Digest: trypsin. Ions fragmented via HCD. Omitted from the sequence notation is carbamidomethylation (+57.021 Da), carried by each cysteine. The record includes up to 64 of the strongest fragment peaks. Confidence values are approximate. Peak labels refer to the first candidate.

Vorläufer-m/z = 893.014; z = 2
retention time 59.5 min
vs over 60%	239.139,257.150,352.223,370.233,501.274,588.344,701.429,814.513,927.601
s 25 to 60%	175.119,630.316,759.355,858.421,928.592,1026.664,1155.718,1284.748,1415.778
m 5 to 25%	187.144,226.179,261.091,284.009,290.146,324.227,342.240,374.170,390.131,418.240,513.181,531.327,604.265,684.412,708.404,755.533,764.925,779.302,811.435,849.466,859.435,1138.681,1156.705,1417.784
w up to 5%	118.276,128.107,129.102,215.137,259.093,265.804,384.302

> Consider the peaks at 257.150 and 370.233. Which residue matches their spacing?
The observed gap, 113.083, agrees with the residue mass of leucine or isoleucine (L/I), 113.084.

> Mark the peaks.
ion	m/z
a1	128.11
y1	175.12
int TL-CO	187.14
int TL	215.14
b2-H2O	239.14
b2	257.15
int EE	259.09
int ME	261.09
y2	290.15
a3	342.24
b3-H2O	352.22
b3	370.23
int MEE	390.13
y3	418.24
b4	501.27
y4	531.33
y5	588.34
b5	630.32
y6-NH3	684.41
y6	701.43
y12++	708.40
b6	759.36
y7	814.51
b7	858.42
y8	927.60
y9	1026.66
y10-NH3	1138.68
y10	1155.72
y11	1284.75
y12	1415.78

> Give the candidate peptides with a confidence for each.
[Acetyl]-LTLMEEVLLLGLKDR
Confidence in the match: 99%
Competing matches: none close

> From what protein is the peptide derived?
Golgi phosphoprotein 3 (GOLPH3, Q9H4A6), residues 60 to 74.

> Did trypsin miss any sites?
1, namely after K13.

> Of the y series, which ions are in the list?
y1, y2, y3, y4, y5, y6, y7, y8, y9, y10, y11 and y12.

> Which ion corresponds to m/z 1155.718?
m/z 1155.718 corresponds to y10, i.e. the last 10 residues (EVLLLGLKDR), charge 1+.